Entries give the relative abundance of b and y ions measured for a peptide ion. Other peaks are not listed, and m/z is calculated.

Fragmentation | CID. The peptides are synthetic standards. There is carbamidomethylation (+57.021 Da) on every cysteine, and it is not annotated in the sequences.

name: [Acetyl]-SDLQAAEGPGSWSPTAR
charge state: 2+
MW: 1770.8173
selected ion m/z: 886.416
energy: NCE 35
358.16=14 "b3"
444.26=46 "y4"
486.22=11 "b4"
531.29=86 "y5"
557.26=42 "b5"
572.77=2 "y11²⁺"
628.29=43 "b6"
643.81=1 "y13²⁺"
707.84=6 "y14²⁺"
717.37=23 "y6"
757.34=35 "b7"
764.38=4 "y15²⁺"
804.40=11 "y7"
814.36=23 "b8"
821.89=11 "y16²⁺"
861.42=1 "y8"
958.47=54 "y9"
968.43=5 "b10"
1015.50=100 "y10"
1055.46=15 "b11"
1144.54=28 "y11"
1215.58=16 "y12"
1241.54=40 "b12"
1286.61=11 "y13"
1328.58=34 "b13"
1414.67=1 "y14"
1526.68=1 "b15"
1597.71=5 "b16"

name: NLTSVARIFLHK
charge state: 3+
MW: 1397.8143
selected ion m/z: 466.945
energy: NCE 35
228.13=9 "b2"
329.18=1 "b3"
442.78=3 "y7²⁺"
492.31=2 "y8²⁺"
535.83=14 "y9²⁺"
586.32=100 "b6"
626.86=2 "b11²⁺"
642.89=4 "y11²⁺"

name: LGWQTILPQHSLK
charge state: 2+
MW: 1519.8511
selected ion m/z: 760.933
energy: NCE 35
347.23=4 "y3"
357.19=4 "b3"
468.29=1 "y8²⁺"
484.29=5 "y4"
485.25=7 "b4"
582.84=5 "y10²⁺"
586.30=6 "b5"
612.35=3 "y5"
631.34=2 "b11²⁺"
675.88=12 "y11²⁺"
687.88=2 "b12²⁺"
699.38=13 "b6"
704.39=21 "y12²⁺"
709.40=100 "y6"
812.47=12 "b7"
822.48=66 "y7"
935.57=23 "y8"
1036.61=28 "y9"
1037.58=9 "b9"
1164.67=6 "y10"
1174.64=6 "b10"
1261.67=3 "b11"
1374.75=4 "b12"

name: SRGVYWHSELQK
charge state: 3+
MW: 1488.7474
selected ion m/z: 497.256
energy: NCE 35
147.11=5 "y1"
244.14=2 "b2"
275.17=3 "y2"
371.20=36 "y6²⁺"
375.19=5 "b6²⁺"
388.26=14 "y3"
400.23=9 "b4"
443.72=47 "b7²⁺"
464.24=9 "y7²⁺"
487.24=27 "b8²⁺"
517.30=9 "y4"
545.77=3 "y8²⁺"
551.76=55 "b9²⁺"
563.29=36 "b5"
595.30=8 "y9²⁺"
604.33=100 "y5"
608.30=67 "b10²⁺"
623.81=12 "y10²⁺"
672.33=100 "b11²⁺"
741.39=29 "y6"
749.37=42 "b6"
886.43=8 "b7"
927.47=2 "y7"

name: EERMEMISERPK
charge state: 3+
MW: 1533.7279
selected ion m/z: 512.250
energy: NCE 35
147.11=1 "y1"
200.64=3 "y3²⁺"
244.17=3 "y2"
259.09=1 "b2"
308.67=17 "y5²⁺"
338.14=4 "b5²⁺"
365.22=22 "y6²⁺"
400.27=7 "y3"
403.66=8 "b6²⁺"
415.19=2 "b3"
430.74=14 "y7²⁺"
460.20=8 "b7²⁺"
495.26=7 "y8²⁺"
503.72=34 "b8²⁺"
529.31=14 "y4"
546.23=2 "b4"
560.78=1 "y9²⁺"
616.34=100 "y5"
638.83=5 "y10²⁺"
646.29=12 "b10²⁺"
675.28=14 "b5"
694.82=4 "b11²⁺"
703.35=5 "y11²⁺"
729.43=19 "y6"
806.32=37 "b6"
860.47=3 "y7"
919.40=6 "b7"
1135.48=2 "b9"

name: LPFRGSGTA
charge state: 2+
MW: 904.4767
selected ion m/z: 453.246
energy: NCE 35
191.10=2 "y2"
211.14=6 "b2"
329.69=2 "b6²⁺"
348.18=2 "y7²⁺"
358.21=2 "b3"
392.18=2 "y5"
396.70=100 "y8²⁺"
408.72=17 "b8²⁺"
514.31=3 "b4"
548.28=4 "y6"
658.37=4 "b6"
695.35=24 "y7"
715.39=4 "b7"
792.40=16 "y8"
816.44=3 "b8"

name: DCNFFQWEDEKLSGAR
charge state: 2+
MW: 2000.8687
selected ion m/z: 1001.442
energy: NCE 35
303.18=3 "y3"
390.21=27 "y4"
502.75=2 "y9²⁺"
503.29=25 "y5"
537.18=28 "b4"
595.79=3 "y10²⁺"
631.39=28 "y6"
659.82=1 "y11²⁺"
684.24=13 "b5"
733.36=11 "y12²⁺"
750.30=4 "b11²⁺"
760.43=74 "y7"
806.89=15 "y13²⁺"
812.30=11 "b6"
850.36=3 "b13²⁺"
863.91=27 "y14²⁺"
875.46=37 "y8"
878.87=3 "b14²⁺"
914.39=3 "b15²⁺"
943.93=100 "y15²⁺"
1004.50=2 "y9"
1127.43=7 "b8"
1190.58=78 "y10"
1242.45=10 "b9"
1318.64=27 "y11"
1371.49=6 "b10"
1465.71=32 "y12"
1499.59=2 "b11"
1612.67=15 "b12"
1699.71=5 "b13"
1726.82=2 "y14"
1827.76=2 "b15"

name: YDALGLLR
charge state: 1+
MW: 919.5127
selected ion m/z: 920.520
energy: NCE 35
458.31=2 "y4"
520.24=3 "b5"
571.39=100 "y5"
633.32=3 "b6"
642.43=2 "y6"
746.41=2 "b7"

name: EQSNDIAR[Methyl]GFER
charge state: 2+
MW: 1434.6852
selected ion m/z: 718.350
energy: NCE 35
258.11=1 "b2"
304.16=2 "y2"
375.21=2 "y6²⁺"
431.75=100 "y7²⁺"
451.23=3 "y3"
459.18=2 "b4"
489.26=5 "y8²⁺"
508.25=28 "y4"
546.28=2 "y9²⁺"
566.77=2 "b10²⁺"
574.21=4 "b5"
589.80=9 "y10²⁺"
631.29=1 "b11²⁺"
653.83=46 "y11²⁺"
678.37=3 "y5"
687.29=1 "b6"
749.41=2 "y6"
862.49=13 "y7"
928.45=5 "b8"
1132.54=4 "b10"
1261.58=20 "b11"

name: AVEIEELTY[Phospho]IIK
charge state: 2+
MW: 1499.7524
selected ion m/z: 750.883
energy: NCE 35
260.20=9 "y2"
300.16=28 "b3"
373.28=25 "y3"
413.24=22 "b4"
542.28=25 "b5"
544.77=6 "y8²⁺"
601.31=10 "y9²⁺"
616.31=100 "y4"
665.83=64 "y10²⁺"
671.32=39 "b6"
715.36=9 "y11²⁺"
717.36=87 "y5"
784.41=32 "b7"
830.44=66 "y6"
885.46=44 "b8"
959.48=68 "y7"
1088.53=98 "y8"
1128.49=16 "b9"
1201.61=63 "y9"
1241.57=31 "b10"
1330.65=18 "y10"
1354.65=46 "b11"